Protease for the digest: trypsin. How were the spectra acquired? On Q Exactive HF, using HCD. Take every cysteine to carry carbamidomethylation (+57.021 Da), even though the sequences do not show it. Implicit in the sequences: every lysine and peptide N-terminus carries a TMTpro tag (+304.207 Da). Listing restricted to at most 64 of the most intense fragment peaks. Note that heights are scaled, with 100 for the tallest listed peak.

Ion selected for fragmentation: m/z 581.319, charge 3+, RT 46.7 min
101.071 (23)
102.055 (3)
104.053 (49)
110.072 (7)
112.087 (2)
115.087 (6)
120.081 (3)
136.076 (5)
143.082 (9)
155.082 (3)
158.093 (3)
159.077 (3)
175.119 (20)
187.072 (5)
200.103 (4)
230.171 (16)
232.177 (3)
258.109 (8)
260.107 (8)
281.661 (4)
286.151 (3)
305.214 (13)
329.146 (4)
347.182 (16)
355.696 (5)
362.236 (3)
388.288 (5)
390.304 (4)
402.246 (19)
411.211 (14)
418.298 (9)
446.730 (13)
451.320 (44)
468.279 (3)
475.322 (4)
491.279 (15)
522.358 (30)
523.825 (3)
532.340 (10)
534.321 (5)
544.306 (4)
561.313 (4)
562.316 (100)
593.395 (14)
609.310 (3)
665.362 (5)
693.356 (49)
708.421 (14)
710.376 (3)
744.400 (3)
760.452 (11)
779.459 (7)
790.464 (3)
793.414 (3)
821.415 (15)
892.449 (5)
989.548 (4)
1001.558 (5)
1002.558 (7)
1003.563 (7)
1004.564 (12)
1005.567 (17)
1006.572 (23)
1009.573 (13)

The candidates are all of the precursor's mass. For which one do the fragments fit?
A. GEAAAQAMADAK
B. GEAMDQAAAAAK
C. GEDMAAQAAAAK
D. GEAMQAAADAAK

Option: D; peptide: GEAMQAAADAAK. The b and y ions that match come to 6 for A, 7 for B, 5 for C and 11 for D.

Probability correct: 0.99
Peak identities: 451.320: y(1) | 522.358: y(2) | 593.395: y(3) | 708.421: y(4) | 779.459: y(5) | 362.236: b(1) | 491.279: b(2) | 562.316: b(3) | 693.356: b(4) | 821.415: b(5) | 892.449: b(6) | 544.306: b(3)-H2O | 534.321: a(3) | 665.362: a(4) | 115.087: internal AA-CO | 143.082: internal AA | 159.077: internal AD-CO | 187.072: internal AD | 200.103: internal QA | 258.109: internal AAD | 260.107: internal MQ | 329.146: internal AAAD | 101.071: Imm-Q | 102.055: Imm-E | 104.053: Imm-M | 305.214: whole tag